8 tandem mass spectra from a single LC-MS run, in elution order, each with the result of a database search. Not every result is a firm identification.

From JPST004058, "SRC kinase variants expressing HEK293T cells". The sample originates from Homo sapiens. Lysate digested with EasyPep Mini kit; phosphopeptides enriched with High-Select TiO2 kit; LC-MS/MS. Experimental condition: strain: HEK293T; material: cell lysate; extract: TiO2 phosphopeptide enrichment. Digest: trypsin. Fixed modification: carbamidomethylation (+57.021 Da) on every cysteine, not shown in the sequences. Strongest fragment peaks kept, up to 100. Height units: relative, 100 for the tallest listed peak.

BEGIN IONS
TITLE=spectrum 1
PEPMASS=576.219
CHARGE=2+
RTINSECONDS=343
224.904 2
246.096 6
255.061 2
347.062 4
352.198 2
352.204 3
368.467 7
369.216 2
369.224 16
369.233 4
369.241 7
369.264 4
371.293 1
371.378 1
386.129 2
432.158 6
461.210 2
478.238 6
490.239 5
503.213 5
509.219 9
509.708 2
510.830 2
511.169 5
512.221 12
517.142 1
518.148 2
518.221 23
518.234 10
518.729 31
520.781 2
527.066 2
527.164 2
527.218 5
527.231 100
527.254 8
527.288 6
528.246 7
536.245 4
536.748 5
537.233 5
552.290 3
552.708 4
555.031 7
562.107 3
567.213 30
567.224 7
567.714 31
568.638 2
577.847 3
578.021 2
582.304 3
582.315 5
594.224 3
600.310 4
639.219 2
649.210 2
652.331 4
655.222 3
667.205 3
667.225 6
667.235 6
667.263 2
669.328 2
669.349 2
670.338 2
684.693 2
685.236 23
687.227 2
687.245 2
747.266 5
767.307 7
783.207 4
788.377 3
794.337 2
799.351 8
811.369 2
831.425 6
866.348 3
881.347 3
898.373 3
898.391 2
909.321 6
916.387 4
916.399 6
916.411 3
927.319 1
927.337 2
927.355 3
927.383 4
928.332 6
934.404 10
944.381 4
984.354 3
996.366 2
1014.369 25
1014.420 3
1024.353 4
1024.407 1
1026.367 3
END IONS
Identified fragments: 352.198 is y3-NH3 | 369.224 is y3 | 511.169 is b5-H3PO4 | 527.231 is parent-H3PO4++ | 567.213 is parent-H2O++ | 567.714 is parent-H2O++ M+1 | 582.304 is y6-H2O | 600.310 is y6 | 669.328 is y7-H3PO4 | 685.236 is b7-H3PO4 | 767.307 is y7 | 783.207 is b7 | 909.321 is y8-H2O | 916.399 is y9-H3PO4 | 927.337 is y8 | 996.366 is y9-H2O | 1014.369 is y9
Ranking:
#1 HSCS[Phospho]GSSPPR - 70%
#2 HSCSGSS[Phospho]PPR - 25%
The fragments leave the site open.
Protein: Serine/arginine repetitive matrix protein 2 (SRRM2, Q9UQ35)
Taxon: Homo sapiens

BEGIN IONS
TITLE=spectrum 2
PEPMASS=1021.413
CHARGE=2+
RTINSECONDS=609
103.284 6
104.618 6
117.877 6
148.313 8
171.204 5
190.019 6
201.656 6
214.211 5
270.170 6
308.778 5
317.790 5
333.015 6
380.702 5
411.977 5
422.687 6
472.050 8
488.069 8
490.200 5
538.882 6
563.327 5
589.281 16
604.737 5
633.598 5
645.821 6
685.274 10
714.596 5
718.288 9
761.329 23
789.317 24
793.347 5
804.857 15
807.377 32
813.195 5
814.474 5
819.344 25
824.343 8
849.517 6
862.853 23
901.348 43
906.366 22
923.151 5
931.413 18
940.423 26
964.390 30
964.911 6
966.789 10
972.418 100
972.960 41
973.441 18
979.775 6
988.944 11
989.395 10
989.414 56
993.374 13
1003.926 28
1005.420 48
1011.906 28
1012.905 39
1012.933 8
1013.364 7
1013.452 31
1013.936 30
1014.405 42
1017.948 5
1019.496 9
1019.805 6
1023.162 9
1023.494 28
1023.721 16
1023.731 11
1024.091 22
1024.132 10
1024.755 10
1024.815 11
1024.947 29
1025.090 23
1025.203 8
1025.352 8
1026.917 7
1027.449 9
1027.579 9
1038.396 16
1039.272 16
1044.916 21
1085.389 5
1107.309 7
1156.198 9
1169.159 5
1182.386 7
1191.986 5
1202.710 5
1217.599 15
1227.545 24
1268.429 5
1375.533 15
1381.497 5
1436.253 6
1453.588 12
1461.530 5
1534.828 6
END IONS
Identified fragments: 718.288 is b7 | 761.329 is a8 | 789.317 is b8 | 819.344 is y14++ | 862.853 is y15++ | 901.348 is y7 | 906.366 is y16++ | 940.423 is y8-H3PO4 | 972.418 is parent-H3PO4++ | 989.414 is parent-CH4SO++ | 1012.905 is parent-NH3++ | 1038.396 is y8 | 1375.533 is b13 | 1453.588 is y12
Ranking:
#1 TESSPSEASQHSM[Oxidation]QS[Phospho]PQK - 98%
Share of listed intensity explained: 30%
Backbone bonds with an ion: 9 of 17
Protein: Sex comb on midleg-like protein 2 (SCML2, Q9UQR0)
Taxon: Homo sapiens
Order taken from the database: T1-E2, P5-S6, S9-Q10, S12-M13, Q14-K18

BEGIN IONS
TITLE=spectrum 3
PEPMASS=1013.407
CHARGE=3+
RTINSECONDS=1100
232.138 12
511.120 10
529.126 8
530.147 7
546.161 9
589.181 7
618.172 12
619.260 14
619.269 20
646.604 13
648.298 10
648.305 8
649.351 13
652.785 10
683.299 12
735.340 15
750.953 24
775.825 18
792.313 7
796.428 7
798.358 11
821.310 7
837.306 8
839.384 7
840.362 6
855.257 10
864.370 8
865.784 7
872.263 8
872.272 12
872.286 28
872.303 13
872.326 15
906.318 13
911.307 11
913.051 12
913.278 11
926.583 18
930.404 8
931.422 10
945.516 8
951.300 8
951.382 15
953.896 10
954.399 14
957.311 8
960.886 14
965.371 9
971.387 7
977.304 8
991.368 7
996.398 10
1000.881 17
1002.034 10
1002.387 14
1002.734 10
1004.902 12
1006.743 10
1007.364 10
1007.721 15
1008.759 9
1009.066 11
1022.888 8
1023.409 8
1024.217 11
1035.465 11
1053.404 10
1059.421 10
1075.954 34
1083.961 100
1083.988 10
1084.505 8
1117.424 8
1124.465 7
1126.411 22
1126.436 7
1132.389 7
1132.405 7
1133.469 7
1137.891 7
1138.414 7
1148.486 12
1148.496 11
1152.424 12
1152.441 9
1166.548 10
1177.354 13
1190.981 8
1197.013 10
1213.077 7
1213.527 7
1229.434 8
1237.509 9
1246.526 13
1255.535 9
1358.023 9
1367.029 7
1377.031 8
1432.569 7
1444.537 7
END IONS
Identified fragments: 232.138 is y2 | 511.120 is b4-H2O | 529.126 is b4 | 546.161 is int SY[Phospho]SQ | 619.269 is y12++ | 648.305 is y7 | 683.299 is y13++ | 735.340 is y8 | 775.825 is y15++ | 855.257 is b7-NH3 | 864.370 is y9 | 872.286 is b7 | 953.896 is y18++ | 954.399 is y18++ M+1 | 1007.721 is parent-NH3+++ | 1083.961 is y20++ | 1132.405 is b9 | 1229.434 is b10-NH3 | 1237.509 is y12 | 1246.526 is y23-H2O++ | 1255.535 is y23++ | 1377.031 is y24++
Ranking:
#1 [Gln->pyro-Glu]-QSSY[Phospho]SQQPYNNQGQQQNMESSGSQGGR - 90%
Share of listed intensity explained: 30%
Backbone bonds with an ion: 11 of 26
Protein: TATA-binding protein-associated factor 2N (TAF15, Q92804)
Taxon: Homo sapiens
Order taken from the database: Q1-S3, S5-Q7, P8-Y9, N10-Q12, G13-Q14, Q16-M18, S21-G25, G26-R27

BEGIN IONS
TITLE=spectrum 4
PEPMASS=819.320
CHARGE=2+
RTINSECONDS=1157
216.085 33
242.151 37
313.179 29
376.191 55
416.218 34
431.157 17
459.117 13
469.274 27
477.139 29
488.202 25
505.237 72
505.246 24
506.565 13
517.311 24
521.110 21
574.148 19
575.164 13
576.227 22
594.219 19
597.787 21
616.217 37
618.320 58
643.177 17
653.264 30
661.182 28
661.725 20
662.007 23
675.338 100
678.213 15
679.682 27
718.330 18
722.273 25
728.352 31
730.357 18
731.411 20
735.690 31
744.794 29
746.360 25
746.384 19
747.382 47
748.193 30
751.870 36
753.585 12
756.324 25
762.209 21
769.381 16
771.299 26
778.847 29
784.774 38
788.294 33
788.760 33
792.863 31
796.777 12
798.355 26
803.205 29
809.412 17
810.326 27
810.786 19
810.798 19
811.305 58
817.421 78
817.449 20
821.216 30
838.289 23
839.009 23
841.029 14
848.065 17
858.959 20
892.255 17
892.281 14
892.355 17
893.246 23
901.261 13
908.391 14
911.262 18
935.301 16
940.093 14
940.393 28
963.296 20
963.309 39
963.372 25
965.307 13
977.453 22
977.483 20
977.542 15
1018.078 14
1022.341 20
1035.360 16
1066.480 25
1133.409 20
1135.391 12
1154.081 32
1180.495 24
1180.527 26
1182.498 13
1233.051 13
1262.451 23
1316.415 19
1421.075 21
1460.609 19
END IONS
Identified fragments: 242.151 is int AGL | 376.191 is y3 | 488.202 is y4-NH3 | 505.237 is y4 | 574.148 is b4 | 618.320 is y5 | 643.177 is b5-H2O | 661.182 is b5 | 675.338 is y6 | 746.384 is y7 | 803.205 is b6-H2O | 810.326 is parent-H2O++ | 810.798 is parent-NH3++ | 817.421 is y8 | 821.216 is b6 | 892.255 is b7 | 935.301 is a8 | 963.296 is b8 | 977.453 is y9 | 1133.409 is b10 | 1262.451 is b11
Ranking:
#1 SQY[Phospho]DSCAAGLESNR - 80%
#2 S[Phospho]QYDSCAAGLESNR - 15%
The fragments leave the site open.
Protein: Intraflagellar transport protein 81 homolog (IFT81, Q8WYA0)
Taxon: Homo sapiens

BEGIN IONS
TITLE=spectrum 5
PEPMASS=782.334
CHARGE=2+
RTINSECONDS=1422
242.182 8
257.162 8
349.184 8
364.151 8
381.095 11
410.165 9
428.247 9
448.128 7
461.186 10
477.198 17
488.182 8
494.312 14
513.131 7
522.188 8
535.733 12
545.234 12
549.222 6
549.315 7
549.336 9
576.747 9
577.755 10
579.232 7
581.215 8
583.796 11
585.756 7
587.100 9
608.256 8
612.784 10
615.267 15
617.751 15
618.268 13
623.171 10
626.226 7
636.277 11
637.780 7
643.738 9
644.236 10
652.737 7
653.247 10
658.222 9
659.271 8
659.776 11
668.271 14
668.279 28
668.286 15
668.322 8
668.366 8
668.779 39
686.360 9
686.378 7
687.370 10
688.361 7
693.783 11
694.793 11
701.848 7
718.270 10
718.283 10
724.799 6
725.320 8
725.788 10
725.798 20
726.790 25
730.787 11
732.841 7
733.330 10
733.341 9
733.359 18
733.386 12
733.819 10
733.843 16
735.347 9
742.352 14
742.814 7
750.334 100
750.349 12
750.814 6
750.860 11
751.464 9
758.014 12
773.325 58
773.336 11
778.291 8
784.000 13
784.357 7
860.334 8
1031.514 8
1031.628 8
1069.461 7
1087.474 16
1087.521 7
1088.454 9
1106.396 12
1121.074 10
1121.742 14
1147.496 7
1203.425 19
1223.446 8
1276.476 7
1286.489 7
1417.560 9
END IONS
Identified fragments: 477.198 is b4 | 535.733 is y9-NH3++ | 549.315 is y5 | 585.756 is y10-CH4SO++ | 617.751 is y10++ | 636.277 is y11-CH4SO++ | 643.738 is b11-H2O++ | 644.236 is b11-H2O++ M+1 | 652.737 is b11++ | 659.271 is y11-H2O++ | 659.776 is y11-NH3++ | 668.279 is y11++ | 668.366 is y6-H2O | 686.360 is y6 | 725.788 is y12++ | 733.341 is parent-H3PO4++ | 750.334 is parent-CH4SO++ | 773.325 is parent-H2O++ | 1069.461 is y9-H2O | 1087.474 is y9 | 1203.425 is b10 | 1417.560 is b12
Ranking:
#1 IDTM[Oxidation]GTY[Phospho]HGMTLK - 99%
Share of listed intensity explained: 33%
Backbone bonds with an ion: 9 of 12
Protein: Parafibromin (CDC73, Q6P1J9)
Taxon: Homo sapiens
Order taken from the database: G5-Y7, G9-M10

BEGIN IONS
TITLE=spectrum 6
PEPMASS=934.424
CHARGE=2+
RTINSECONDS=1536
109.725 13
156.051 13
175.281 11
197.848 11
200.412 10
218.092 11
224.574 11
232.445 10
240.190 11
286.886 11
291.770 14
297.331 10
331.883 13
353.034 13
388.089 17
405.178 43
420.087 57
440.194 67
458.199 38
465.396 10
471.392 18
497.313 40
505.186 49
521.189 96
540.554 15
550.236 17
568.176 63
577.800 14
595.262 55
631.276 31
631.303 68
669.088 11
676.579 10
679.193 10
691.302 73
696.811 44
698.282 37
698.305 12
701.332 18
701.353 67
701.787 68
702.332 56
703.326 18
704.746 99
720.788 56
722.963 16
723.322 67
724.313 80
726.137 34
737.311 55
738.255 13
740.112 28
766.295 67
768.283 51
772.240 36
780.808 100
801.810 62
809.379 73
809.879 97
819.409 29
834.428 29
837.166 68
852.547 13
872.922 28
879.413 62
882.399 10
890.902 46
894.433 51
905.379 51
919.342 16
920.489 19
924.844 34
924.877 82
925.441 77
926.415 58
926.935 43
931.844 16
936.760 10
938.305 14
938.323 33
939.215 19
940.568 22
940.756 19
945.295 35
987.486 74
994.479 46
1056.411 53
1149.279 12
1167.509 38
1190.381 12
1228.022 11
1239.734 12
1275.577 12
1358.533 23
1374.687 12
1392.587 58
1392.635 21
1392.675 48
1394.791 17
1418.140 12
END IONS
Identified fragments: 405.178 is b4 | 458.199 is b5-H2O | 631.276 is y5 | 696.811 is y13++ | 701.332 is b8 | 723.322 is y14-H2O++ | 809.379 is y16++ | 809.879 is y16++ M+1 | 882.399 is y17-NH3++ | 890.902 is y17++ | 994.479 is b11 | 1167.509 is y10 | 1392.635 is y13
Ranking:
#1 SYGPAPGAGHVQDY[Phospho]GALK - 90%
Share of listed intensity explained: 16%
Backbone bonds with an ion: 7 of 17
Protein: Isoform 2 of Aminoacyl tRNA synthase complex-interacting multifunctional protein 2 (AIMP2, Q13155-2)
Taxon: Homo sapiens
Order taken from the database: G3-P4, P6-A8, G9-V11, Q12-D13, Y14-K18

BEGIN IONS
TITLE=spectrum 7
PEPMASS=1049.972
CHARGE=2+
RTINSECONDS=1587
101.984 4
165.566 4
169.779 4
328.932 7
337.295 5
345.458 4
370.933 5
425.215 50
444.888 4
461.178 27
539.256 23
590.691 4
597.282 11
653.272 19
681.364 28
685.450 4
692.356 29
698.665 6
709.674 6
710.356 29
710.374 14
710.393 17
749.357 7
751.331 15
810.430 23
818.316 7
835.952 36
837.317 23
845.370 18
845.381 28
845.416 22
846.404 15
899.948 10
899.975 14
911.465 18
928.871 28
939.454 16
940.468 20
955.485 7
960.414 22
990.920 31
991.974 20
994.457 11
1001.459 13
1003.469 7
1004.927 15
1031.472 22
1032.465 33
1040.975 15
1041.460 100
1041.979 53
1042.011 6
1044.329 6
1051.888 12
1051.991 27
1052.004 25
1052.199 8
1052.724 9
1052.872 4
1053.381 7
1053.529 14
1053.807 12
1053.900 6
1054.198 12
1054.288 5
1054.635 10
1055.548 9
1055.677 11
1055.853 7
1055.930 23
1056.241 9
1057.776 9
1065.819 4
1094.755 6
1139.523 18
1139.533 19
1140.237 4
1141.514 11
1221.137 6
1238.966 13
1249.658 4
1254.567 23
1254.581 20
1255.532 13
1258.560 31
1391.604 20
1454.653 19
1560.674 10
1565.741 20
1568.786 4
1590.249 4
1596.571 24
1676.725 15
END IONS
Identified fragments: 425.215 is b4 | 539.256 is b5 | 845.381 is y7 | 911.465 is a9 | 939.454 is b9 | 960.414 is y8 | 990.920 is y18-NH3++ | 1040.975 is parent-H2O++ | 1041.460 is parent-NH3++ | 1139.533 is b11 | 1254.567 is b12 | 1560.674 is y14 | 1565.741 is b15
Ranking:
#1 THSVNGITEEADPTIY[Phospho]SGK - 85%
Share of listed intensity explained: 25%
Backbone bonds with an ion: 6 of 18
Protein: Cold shock domain-containing protein E1 (CSDE1, O75534)
Taxon: Homo sapiens
Order taken from the database: T1-V4, G6-E9, E10-A11, P13-I15, Y16-K19

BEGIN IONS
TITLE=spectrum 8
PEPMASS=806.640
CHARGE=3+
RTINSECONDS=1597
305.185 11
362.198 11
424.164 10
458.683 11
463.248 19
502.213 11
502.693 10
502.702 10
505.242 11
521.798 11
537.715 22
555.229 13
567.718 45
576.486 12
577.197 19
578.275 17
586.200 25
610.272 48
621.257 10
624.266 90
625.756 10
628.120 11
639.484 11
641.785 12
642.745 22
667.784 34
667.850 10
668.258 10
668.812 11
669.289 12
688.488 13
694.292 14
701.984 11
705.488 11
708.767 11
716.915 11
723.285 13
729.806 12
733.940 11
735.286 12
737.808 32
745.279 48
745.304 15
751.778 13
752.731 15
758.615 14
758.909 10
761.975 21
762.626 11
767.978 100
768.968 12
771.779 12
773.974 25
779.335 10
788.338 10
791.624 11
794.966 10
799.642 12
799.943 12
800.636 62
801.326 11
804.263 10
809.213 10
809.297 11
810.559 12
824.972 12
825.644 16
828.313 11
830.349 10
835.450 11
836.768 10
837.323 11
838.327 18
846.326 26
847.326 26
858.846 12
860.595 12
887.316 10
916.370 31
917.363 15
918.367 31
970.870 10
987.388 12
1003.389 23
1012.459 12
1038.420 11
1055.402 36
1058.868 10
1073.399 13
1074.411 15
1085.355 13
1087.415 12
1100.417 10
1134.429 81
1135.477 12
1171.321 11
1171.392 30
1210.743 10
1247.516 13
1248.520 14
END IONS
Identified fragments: 305.185 is y3 | 362.198 is y4 | 458.683 is b8++ | 463.248 is y5 | 567.718 is b10++ | 577.197 is y11-H2O++ | 578.275 is y6 | 586.200 is y11++ | 624.266 is b11++ | 642.745 is y12++ | 667.784 is b12++ | 737.808 is b14-H3PO4++ | 745.279 is y7 | 751.778 is y14++ | 773.974 is parent-H3PO4+++ | 788.338 is b15-H3PO4++ | 800.636 is parent-H2O+++ | 801.326 is b7 | 809.297 is y15++ | 828.313 is y8-H2O | 837.323 is b15++ | 846.326 is y8 | 847.326 is y8 M+1 | 916.370 is b8 | 917.363 is y9 | 1003.389 is b9 | 1073.399 is y11-H3PO4 | 1074.411 is y11-H3PO4 M+1 | 1087.415 is b21-H3PO4++ | 1134.429 is b10 | 1171.392 is y11 | 1247.516 is b11 | 1248.520 is b11 M+1
Ranking:
#1 RDDIEDGDSMISS[Phospho]ATS[Phospho]DTGSAK - 75%
#2 RDDIEDGDSMIS[Phospho]SATS[Phospho]DTGSAK - 15%
The fragments leave the site open.
Protein: Protein polybromo-1 (PBRM1, Q86U86)
Taxon: Homo sapiens